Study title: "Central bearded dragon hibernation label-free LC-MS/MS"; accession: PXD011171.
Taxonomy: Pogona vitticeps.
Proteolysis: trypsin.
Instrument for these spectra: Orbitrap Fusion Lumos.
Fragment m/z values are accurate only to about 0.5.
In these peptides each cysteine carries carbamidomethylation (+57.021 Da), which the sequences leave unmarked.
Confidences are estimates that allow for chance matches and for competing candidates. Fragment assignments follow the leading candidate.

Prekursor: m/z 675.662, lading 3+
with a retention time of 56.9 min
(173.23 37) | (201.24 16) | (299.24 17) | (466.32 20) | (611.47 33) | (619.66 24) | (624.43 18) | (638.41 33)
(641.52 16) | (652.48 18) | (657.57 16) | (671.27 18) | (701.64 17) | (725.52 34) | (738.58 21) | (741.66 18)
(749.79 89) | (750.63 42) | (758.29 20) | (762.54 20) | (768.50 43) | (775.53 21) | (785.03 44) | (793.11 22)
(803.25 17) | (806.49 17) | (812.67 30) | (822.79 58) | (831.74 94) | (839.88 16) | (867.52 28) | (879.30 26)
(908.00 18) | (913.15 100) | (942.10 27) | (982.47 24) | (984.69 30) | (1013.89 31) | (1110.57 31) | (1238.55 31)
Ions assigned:
  466.32 y3 +YQR
  638.41 y5 +GD
  867.52 y7 +TK
  982.47 y8 +D
  1110.57 y9 +Q
  1238.55 y10 +Q
  619.66 y10(2+)
  749.79 y12(2+) +FI
  831.74 y13(2+) +Y
  913.15 y14(2+) +Y
  201.24 b2 +SL
  173.23 a2
ID: SLYYFIQQDTKGDYQR - 99%
Elemental formula: C92H133N23O29
Backbone bonds with an ion: 9 of 15
Neutral mass: 2023.964 Da
Residues whose order the peaks leave open: S1-L2, F5-I6, T10-K11, G12-D13, Y14-R16